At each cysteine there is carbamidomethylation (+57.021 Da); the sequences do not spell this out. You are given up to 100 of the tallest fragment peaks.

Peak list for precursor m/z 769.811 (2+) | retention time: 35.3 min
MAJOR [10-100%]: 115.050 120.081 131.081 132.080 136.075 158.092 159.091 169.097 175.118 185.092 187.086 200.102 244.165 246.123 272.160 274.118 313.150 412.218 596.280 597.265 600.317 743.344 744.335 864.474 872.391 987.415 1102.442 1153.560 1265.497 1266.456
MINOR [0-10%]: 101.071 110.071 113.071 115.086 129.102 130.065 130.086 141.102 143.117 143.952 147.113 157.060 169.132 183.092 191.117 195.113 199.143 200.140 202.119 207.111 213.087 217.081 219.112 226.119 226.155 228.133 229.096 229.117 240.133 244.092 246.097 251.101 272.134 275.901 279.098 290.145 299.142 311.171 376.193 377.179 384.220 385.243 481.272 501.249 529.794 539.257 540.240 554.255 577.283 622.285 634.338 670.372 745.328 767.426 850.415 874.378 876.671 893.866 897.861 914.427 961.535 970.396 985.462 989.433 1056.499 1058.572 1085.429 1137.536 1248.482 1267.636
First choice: SWYDN[Deamidated]EFGYSNR, 0.98
Modifications: deamidation on N5
Monoisotopic mass: 1537.6110 Da
Share of listed intensity explained: 37%
Protein match: Glyceraldehyde-3-phosphate dehydrogenase (GAPDH, P04406)
Protein positions: 312-323
Protein's organism: Homo sapiens
Order not shown by the fragments: S1-W2, S10-N11
Assigned peaks: 175.118 -> y1 | 376.193 -> y3 | 539.257 -> y4 | 596.280 -> y5 | 743.344 -> y6 | 872.391 -> y7 | 987.415 -> y8 | 1102.442 -> y9 | 1265.497 -> y10 | 274.118 -> b2 | 158.092 -> y1-17 | 272.134 -> y2-17 | 970.396 -> y8-17 | 1085.429 -> y9-17 | 1248.482 -> y10-17 | 246.123 -> a2 | 120.081 -> imm(F) | 136.075 -> imm(Y) | 159.091 -> imm(W)

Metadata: Species sampled: Homo sapiens. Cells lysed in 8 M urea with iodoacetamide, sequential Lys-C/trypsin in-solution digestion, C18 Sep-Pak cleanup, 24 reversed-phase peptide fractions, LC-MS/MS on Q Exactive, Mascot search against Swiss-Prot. Conditions of this sample: run type: fraction series; strain: MHCC97H; material: cells; health: hepatocellular carcinoma; method: Q Exactive, data-dependent LC-MS/MS. Precursor fragmentation: HCD.